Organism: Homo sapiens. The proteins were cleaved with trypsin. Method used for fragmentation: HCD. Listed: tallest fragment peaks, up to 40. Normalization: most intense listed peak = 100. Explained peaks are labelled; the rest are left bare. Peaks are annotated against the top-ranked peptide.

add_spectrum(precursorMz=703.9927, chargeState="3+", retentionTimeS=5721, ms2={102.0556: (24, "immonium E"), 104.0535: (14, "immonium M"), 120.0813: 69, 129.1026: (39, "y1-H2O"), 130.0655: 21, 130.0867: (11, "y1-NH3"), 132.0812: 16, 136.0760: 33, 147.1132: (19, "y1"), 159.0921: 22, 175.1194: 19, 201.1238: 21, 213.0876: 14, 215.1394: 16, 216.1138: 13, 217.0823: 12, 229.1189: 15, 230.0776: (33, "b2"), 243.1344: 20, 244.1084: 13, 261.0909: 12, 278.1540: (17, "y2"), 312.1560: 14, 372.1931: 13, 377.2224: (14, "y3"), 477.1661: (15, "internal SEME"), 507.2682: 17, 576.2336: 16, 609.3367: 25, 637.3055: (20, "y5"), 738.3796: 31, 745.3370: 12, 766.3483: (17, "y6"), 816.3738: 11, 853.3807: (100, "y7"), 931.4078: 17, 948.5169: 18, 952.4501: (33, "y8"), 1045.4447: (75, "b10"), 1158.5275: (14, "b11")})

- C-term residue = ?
  K = lysine.

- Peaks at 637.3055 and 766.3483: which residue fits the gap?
  Taking the difference yields 129.0428, in agreement with glutamate (E), residue mass 129.0426.

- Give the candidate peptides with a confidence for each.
  1. DNASDKDLADLVSEMEVMK (confidence 0.99)